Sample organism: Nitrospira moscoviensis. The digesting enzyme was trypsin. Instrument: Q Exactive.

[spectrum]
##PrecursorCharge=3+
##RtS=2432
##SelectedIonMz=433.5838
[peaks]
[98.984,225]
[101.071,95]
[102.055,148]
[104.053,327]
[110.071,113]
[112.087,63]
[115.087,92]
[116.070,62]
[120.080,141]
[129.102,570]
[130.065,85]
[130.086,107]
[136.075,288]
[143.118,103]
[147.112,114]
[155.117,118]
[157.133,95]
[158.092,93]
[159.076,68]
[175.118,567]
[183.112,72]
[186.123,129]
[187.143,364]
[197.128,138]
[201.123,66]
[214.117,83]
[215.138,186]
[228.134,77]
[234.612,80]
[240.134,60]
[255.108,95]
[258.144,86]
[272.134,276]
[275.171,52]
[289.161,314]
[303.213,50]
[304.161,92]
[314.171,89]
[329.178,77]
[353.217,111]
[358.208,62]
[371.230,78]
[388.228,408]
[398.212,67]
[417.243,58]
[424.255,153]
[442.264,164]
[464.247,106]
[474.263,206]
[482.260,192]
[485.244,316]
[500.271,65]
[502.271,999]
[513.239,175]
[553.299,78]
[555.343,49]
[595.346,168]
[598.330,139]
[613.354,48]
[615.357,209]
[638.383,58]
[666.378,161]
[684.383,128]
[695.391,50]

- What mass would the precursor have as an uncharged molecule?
  1297.730 Da; that is (m/z − 1.00728) times 3.

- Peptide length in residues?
  Peptide length = 11 residues.

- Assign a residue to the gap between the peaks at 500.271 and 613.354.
  A gap of 113.083 fits leucine or isoleucine (L/I), residue mass 113.084.

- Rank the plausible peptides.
  ELKELALNVNR (very high)

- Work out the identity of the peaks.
  175.118: y1
289.161: y2
388.228: y3
502.271: y4
615.357: y5
371.230: b3
500.271: b4
613.354: b5
684.383: b6
158.092: y1-NH3
272.134: y2-NH3
485.244: y4-NH3
598.330: y5-NH3
353.217: b3-H2O
482.260: b4-H2O
595.346: b5-H2O
666.378: b6-H2O
102.055: a1
215.138: a2
186.123: internal-NV-CO
214.117: internal-NV
228.134: internal-LN
240.134: internal-KE-H2O
258.144: internal-KE
314.171: internal-ELA
442.264: internal-KELA
112.087: immonium R-NH3

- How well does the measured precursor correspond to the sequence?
  A theoretical m/z of 433.5857 puts the error at -4.5 ppm.

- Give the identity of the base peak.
  m/z 502.271 is due to y4, that is, the last 4 residues (NVNR), charge 1+.

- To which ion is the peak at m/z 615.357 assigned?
  For m/z 615.357, the assignment is y5: the last 5 residues (LNVNR), charge 1+.

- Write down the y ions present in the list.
  y1, y2, y3, y4 and y5.